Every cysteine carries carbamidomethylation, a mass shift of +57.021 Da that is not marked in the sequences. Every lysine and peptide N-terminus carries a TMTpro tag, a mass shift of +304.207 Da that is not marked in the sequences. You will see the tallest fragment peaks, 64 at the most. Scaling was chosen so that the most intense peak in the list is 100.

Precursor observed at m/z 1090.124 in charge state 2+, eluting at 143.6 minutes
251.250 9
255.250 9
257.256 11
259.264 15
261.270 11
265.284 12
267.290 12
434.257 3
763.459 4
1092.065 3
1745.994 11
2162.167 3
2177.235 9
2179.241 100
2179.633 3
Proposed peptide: EPPLMFGVLQPNTK
Assignment confidence: 60%
Measured neutral mass: 2178.233 Da
Assignments:
251.250 9 ?
255.250 9 ?
257.256 11 ?
259.264 15 ?
261.270 11 ?
265.284 12 ?
267.290 12 ?
434.257 3 b1
763.459 4 y4
1092.065 3 ?
1745.994 11 y13
2162.167 3 ?
2177.235 9 ?
2179.241 100 p
2179.633 3 ?

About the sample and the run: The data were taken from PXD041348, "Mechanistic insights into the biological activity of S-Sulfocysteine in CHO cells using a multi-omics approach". Organism(s): Cricetulus griseus. Experimental condition: run type: fraction series; strain: CHO-K1 GS; material: cells; extract: tryptic peptides, high pH reversed-phase fraction; fraction: fraction 4. Protein digestion was performed with trypsin. Measurements were performed with timsTOF Pro as the instrument.